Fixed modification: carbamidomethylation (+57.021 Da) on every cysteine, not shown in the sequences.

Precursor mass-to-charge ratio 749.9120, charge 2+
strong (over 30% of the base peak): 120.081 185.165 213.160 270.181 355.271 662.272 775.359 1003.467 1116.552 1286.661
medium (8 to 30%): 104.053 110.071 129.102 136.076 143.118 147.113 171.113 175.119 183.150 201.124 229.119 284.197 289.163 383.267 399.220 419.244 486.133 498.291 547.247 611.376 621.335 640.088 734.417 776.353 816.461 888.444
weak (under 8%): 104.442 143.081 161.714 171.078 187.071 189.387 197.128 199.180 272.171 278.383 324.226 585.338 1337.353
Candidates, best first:
- LVGILDILDEENR, 0.99
Modifications: none; Chemical formula: C65H111N17O23; Mass error: +3.7 ppm; Bond coverage: 10 of 12; Precursor neutral mass: 1497.809 Da; Order not fixed by the main ion series: L1-V2
Fragment matches: 175.119 [y1] | 289.163 [y2] | 547.247 [y4] | 662.272 [y5] | 775.359 [y6] | 888.444 [y7] | 1003.467 [y8] | 1116.552 [y9] | 1286.661 [y11] | 213.160 [b2] | 270.181 [b3] | 383.267 [b4] | 611.376 [b6] | 185.165 [a2] | 355.271 [a4] | 143.118 [GI-CO internal] | 171.113 [GI internal] | 201.124 [LD-CO internal] | 229.119 [LD internal] | 284.197 [GIL internal]

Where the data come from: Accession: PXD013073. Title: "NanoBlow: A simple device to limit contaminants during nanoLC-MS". Source organism: Mus musculus. The sample: material: brain tryptic digest; dose: 100 ng peptide injected. Proteolysis: trypsin. Tandem mass spectra were obtained on Q Exactive by means of HCD fragmentation.